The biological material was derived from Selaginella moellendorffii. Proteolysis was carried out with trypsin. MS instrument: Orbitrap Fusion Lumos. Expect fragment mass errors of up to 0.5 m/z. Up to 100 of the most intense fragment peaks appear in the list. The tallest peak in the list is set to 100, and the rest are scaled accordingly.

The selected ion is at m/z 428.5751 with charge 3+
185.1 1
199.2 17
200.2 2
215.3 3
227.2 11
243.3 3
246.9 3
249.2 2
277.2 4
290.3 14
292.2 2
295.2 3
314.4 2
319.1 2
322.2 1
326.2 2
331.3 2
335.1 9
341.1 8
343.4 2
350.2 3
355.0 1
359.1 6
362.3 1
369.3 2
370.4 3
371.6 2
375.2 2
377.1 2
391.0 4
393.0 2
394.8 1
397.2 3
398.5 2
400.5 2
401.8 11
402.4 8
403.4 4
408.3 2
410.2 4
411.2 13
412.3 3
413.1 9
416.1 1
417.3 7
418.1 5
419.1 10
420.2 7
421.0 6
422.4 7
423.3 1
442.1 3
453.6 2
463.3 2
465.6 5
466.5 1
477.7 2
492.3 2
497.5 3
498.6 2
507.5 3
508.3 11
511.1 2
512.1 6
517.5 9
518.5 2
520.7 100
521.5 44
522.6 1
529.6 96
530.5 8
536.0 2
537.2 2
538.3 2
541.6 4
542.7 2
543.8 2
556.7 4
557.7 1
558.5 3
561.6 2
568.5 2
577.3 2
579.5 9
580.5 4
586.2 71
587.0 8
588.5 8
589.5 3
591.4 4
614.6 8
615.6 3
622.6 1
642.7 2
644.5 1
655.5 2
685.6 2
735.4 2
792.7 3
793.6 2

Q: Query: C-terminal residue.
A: That is lysine (K).

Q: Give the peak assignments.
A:
331.3,y3
402.4,y4
517.5,y5
588.5,y6
792.7,y8
529.6,y10++
586.2,y11++
227.2,b2
199.2,a2
518.5,y5 isotope
589.5,y6 isotope
793.6,y8 isotope

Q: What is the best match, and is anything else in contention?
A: LLQHGFADAIAK
Conf.: 0.95
Not ruled out: none